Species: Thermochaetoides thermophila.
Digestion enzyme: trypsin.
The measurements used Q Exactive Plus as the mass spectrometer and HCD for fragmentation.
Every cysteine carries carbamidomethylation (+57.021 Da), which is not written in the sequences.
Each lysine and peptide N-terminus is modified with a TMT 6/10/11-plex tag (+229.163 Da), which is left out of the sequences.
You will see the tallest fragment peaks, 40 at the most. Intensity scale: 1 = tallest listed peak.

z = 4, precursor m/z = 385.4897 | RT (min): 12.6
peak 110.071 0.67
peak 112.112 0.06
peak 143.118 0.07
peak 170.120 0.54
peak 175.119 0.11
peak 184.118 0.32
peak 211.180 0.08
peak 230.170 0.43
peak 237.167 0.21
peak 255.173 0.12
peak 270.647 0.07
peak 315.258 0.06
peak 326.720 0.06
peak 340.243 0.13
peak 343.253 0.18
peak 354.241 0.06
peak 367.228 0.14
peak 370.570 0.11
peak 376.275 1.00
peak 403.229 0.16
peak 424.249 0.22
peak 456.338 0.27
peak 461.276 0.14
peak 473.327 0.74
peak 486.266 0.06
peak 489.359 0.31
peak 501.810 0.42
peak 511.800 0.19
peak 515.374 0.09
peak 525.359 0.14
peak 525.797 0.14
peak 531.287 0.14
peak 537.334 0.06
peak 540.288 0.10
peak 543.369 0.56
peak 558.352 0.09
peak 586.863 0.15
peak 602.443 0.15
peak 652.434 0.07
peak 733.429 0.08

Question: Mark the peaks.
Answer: 376.275: y1+ +K, 489.359: y2+ +I, 733.429: y4+ +DE, 501.810: y6++ +LR, 558.352: y7++ +I, 586.863: y8++ +G, 367.228: b1+ +H, 184.118: b1++, 424.249: b2+ +G, 537.334: b3+ +I, 461.276: b6++ +LRD, 525.797: b7++ +E, 110.071: imm H, 230.170: intact tag

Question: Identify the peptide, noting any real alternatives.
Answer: HGILRDEIK (almost certain, 99%)